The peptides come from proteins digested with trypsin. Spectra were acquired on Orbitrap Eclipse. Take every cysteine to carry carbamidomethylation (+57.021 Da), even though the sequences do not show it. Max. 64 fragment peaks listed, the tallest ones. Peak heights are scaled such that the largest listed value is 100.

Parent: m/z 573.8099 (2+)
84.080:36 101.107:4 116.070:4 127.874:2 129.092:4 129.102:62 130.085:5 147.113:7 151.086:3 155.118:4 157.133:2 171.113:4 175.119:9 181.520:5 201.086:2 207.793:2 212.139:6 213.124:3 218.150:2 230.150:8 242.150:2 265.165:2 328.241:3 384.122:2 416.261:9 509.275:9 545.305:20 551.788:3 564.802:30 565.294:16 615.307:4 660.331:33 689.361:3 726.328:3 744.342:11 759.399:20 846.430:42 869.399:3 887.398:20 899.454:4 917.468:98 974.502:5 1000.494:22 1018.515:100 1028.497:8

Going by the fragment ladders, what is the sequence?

The precursor, m/z 573.8099 with charge state 2+, has neutral mass 1145.605 Da.

Reading from the C-terminal end, the y series starts at water plus a proton (19.018):
y1 175.119: +156.101 = R
y ion 416.261: +241.142 = a gap that may be L/I + Q (this step gives no order)
y ion 545.305: +129.044 = E
y ion 660.331: +115.026 = D
y ion 759.399: +99.068 = V
y ion 846.430: +87.031 = S
y ion 917.468: +71.038 = A
y ion 1018.515: +101.047 = T
Remaining mass between the last y ion and MH+: 128.10 = K

These singly charged ions give only part of the sequence: KTASVDE[gap 241.142]R.

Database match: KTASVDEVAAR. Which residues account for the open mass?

VAA accounts for the 241.142 gap (calc. 241.143).
Peptide mass: 1145.604 Da (calculated).

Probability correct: 99%
Assignments: y1 at 175.12, y4 at 416.26, y5 at 545.31, y6 at 660.33, y7 at 759.40, y8 at 846.43, y9 at 917.47, y10 at 1018.52, b2 at 230.15, y9-18 at 899.45, b2-18 at 212.14, b2-17 at 213.12, a1 at 101.11, p-18^2 at 564.80, p-17^2 at 565.29, int(VA) at 171.11, int(VAA) at 242.15, Imm-K-17 at 84.08